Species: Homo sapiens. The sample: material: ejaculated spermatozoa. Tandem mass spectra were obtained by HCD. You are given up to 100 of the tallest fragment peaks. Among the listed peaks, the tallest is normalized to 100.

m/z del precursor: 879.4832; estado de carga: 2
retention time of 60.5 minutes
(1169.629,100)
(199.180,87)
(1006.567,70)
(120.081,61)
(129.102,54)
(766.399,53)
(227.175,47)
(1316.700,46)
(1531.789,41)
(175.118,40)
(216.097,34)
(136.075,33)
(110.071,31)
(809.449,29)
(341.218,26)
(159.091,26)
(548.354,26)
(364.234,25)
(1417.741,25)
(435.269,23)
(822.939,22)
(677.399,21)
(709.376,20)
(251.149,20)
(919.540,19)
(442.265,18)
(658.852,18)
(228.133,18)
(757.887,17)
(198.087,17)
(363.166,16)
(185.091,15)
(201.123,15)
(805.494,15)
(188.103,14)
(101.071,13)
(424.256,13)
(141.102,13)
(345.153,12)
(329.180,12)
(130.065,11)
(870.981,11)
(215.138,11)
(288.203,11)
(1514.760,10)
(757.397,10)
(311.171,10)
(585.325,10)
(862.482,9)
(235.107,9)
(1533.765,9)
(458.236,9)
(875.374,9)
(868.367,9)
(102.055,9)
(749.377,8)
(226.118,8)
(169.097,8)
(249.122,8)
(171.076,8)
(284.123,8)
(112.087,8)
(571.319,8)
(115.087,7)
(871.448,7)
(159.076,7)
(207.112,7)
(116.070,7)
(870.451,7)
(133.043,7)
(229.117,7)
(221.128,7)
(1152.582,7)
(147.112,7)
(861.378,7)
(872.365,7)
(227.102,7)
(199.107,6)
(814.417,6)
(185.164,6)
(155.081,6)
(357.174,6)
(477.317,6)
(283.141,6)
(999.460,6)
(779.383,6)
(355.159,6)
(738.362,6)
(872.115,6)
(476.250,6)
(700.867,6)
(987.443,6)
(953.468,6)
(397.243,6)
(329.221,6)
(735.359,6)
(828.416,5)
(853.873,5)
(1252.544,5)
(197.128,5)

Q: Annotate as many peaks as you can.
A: y1 +R at 175.12 | y2 +L at 288.20 | y3 +F at 435.27 | y4 +I at 548.35 | y5 +E at 677.40 | y6 +K at 805.49 | y7 +N at 919.54 | y8 +S at 1006.57 | y9 +Y at 1169.63 | y10 +F at 1316.70 | y10++ at 658.85 | y11 +T at 1417.74 | y11++ at 709.38 | y12 +N at 1531.79 | y12++ at 766.40 | y13++ +I at 822.94 | b2 +II at 227.18 | b3 +N at 341.22 | b4 +T at 442.27 | b8 at 953.47 | y11-NH3++ at 700.87 | y12-NH3 at 1514.76 | y12-H2O++ at 757.40 | y12-NH3++ at 757.89 | b4-H2O at 424.26 | b5-H2O at 571.32 | a2 at 199.18 | int. NT-CO at 188.10 | int. NT-H2O at 198.09 | int. NT at 216.10 | int. TF-CO at 221.13 | int. IN at 228.13 | int. TF at 249.12 | int. INT-H2O at 311.17 | int. INT at 329.18 | int. NTF-H2O at 345.15 | int. NTF at 363.17 | int. INTF at 476.25 | imm. E at 102.06 | imm. R-NH3 at 112.09 | imm. F at 120.08 | imm. Y at 136.08

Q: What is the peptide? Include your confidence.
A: IINTFYSNKEIFLR (0.99)

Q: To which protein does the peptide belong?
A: Heat shock protein HSP 90-alpha A2 (HSP90AA2P, Q14568), residues 33 to 46 (not unique: other genes encoding it, 2).

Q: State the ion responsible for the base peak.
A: m/z 1169.629 is due to y9, that is, the last 9 residues (YSNKEIFLR), charge 1+.